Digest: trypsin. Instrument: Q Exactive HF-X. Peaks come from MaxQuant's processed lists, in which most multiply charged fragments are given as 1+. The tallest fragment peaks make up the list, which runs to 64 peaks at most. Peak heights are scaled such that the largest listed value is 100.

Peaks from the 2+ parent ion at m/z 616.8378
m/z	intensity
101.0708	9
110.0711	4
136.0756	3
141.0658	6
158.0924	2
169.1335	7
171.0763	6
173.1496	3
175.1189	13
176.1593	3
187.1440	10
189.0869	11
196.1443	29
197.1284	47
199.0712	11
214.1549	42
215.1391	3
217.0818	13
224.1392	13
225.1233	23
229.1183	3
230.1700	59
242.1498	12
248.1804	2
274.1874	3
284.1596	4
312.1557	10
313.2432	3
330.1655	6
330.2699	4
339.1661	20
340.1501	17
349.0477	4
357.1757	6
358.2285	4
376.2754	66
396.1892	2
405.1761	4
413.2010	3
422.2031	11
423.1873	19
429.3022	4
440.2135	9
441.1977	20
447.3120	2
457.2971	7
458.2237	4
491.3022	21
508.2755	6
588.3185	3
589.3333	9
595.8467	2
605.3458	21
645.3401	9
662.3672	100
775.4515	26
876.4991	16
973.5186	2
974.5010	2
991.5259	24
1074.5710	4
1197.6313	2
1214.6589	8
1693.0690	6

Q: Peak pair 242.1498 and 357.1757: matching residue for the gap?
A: The gap amounts to 115.0259; the matching residue is aspartate (D) at residue mass 115.0269.

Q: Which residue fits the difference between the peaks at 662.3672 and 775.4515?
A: The difference is 113.0843, which corresponds to leucine or isoleucine (L/I), residue mass 113.0841.

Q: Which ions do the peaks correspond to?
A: y1 +K[+229.1629] at 376.2754 | y2 +D at 491.3022 | y3 +N at 605.3458 | y4 +G at 662.3672 | y5 +L at 775.4515 | y6 +T at 876.4991 | y7 +D at 991.5259 | b2 +QL at 242.1498 | b3 +D at 357.1757 | b4 +T at 458.2237 | y3-NH3 at 588.3185 | y4-NH3 at 645.3401 | y7-H2O at 973.5186 | y7-NH3 at 974.5010 | b2-H2O at 224.1392 | b2-NH3 at 225.1233 | b3-H2O at 339.1661 | b3-NH3 at 340.1501 | b4-H2O at 440.2135 | b4-NH3 at 441.1977 | a1 at 101.0708 | a2 at 214.1549 | internal TL-CO at 187.1440 | internal DT-CO at 189.0869 | internal TL-H2O at 197.1284 | internal DT-H2O at 199.0712 | internal TL at 215.1391 | internal DT at 217.0818 | internal LD at 229.1183 | internal LDT-H2O at 312.1557 | internal LDT at 330.1655 | whole tag at 230.1700

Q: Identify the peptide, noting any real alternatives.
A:
1) QLDTLGNDK[+229.1629] [0.99]

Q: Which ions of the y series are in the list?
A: y1, y2, y3, y4, y5, y6 and y7.